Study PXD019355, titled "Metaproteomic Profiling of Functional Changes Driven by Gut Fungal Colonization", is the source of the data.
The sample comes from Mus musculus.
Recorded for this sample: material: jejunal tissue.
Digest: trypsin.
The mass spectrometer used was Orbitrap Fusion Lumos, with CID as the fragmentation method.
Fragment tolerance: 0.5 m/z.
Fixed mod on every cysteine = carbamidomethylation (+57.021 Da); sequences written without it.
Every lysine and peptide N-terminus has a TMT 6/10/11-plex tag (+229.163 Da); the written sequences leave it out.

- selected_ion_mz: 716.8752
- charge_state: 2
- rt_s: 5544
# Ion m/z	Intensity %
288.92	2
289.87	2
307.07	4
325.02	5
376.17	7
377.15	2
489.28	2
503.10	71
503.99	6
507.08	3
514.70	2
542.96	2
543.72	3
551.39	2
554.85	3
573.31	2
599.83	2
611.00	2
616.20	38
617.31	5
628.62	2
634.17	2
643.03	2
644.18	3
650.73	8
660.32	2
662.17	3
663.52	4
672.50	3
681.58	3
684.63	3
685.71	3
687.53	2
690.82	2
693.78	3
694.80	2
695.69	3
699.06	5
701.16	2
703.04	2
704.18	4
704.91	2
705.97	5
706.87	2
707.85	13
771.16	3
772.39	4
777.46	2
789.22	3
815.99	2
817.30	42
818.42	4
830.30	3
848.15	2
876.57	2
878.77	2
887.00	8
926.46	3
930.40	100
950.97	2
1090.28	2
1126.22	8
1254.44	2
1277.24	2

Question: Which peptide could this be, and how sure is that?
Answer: YNPNVLPVQC
Confidence: strong

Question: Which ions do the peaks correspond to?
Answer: 288.92 (y2-H2O) | 307.07 (y2) | 503.10 (y4) | 503.99 (y4 isotope) | 507.08 (b2) | 616.20 (y5) | 617.31 (y5 isotope) | 707.85 (precursor-H2O^2) | 817.30 (b5) | 818.42 (b5 isotope) | 926.46 (y8) | 930.40 (b6)

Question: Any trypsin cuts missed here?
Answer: Missed cleavages: none.

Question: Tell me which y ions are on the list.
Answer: y2, y4, y5 and y8.